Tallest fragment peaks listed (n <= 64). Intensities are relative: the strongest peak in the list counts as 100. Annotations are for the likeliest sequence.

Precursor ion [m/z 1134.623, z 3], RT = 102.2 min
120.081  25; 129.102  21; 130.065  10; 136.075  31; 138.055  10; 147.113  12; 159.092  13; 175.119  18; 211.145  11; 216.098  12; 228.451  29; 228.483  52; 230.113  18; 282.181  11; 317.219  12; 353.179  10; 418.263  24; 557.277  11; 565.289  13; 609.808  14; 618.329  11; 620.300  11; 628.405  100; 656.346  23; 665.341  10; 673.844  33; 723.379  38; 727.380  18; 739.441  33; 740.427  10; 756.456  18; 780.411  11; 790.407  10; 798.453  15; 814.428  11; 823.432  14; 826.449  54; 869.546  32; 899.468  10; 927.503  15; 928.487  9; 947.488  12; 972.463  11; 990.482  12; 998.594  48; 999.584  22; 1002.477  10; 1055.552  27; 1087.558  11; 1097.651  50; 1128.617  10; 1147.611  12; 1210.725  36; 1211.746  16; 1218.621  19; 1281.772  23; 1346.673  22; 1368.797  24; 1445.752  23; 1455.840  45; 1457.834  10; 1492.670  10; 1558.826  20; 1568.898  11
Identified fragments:
y1 147.113
y3 317.219
y4 418.263
y6 628.405
y7 756.456
y8 869.546
y9 998.594
y10 1097.651
y11 1210.725
y12 1281.772
y13 1368.797
y14 1455.840
y15 1568.898
b5 557.277
b6 656.346
b7 727.380
b8 826.449
b9 927.503
b10 1055.552
b11 1218.621
b11++ 609.808
b12 1346.673
b12++ 673.844
b13 1445.752
b13++ 723.379
b14 1558.826
b15++ 823.432
y1-H2O 129.102
y7-NH3 739.441
b12-NH3++ 665.341
b15-H2O++ 814.428
b21-H2O++ 1087.558
a8 798.453
parent-H2O+++ 1128.617
int PI 211.145
int TQ 230.113
Y immonium 136.075
Rank 1: SRNAQVAVTQYQVLSSTLSSALVELQPITGIK
Conf.: 99%
Other contenders: n/a
Modifications: none
Chemical formula: C149H253N41O49
Matched intensity: 71%
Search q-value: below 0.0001
Protein: Pseudouridylate synthase RPUSD4, mitochondrial (RPUSD4, Q96CM3)
Protein positions: 237-268
Taxon: Homo sapiens
Measured neutral mass: 3400.847 Da
Stretches of unproven order: S1-Q5, S16-T17, P27-I28, G30-I31

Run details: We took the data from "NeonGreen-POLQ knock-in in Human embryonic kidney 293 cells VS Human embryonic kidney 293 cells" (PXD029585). Sample: Homo sapiens. Experimental condition: strain: HEK-293T; material: nuclear extract; extract: mNeonGreen-Trap immunoprecipitation. The digestion used trypsin. Note that the data were acquired on Orbitrap Exploris 480 with HCD fragmentation.